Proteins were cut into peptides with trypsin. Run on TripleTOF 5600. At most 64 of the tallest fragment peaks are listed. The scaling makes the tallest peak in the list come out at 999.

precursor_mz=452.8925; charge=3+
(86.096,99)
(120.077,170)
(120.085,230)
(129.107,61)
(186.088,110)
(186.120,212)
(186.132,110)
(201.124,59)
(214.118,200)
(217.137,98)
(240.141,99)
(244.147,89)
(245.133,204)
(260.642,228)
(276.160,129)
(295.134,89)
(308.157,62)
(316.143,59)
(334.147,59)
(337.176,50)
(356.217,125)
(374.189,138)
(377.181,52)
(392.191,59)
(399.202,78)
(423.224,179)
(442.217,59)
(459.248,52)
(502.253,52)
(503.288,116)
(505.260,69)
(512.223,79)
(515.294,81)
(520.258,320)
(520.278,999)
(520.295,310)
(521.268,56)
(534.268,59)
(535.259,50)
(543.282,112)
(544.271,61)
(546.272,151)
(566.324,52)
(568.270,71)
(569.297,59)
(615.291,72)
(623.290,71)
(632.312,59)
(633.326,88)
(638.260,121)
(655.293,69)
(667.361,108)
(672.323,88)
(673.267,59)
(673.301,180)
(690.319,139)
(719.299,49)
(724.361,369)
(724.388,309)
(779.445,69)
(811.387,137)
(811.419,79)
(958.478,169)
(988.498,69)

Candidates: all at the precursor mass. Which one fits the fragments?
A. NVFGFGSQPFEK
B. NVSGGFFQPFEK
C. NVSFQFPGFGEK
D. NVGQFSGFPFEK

NVGQFSGFPFEK, labeled D.

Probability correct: 99%
Annotation:
186.088  internal GQ
186.120  a2
214.118  b2
260.642  y4 2+
276.160  y2
399.202  b4
423.224  y3
520.278  y4
535.259  y9-NH3 2+
546.272  b5
615.291  b6-H2O
672.323  b7-H2O
673.301  b7-NH3
690.319  b7
724.361  y6
811.387  y7
958.478  y8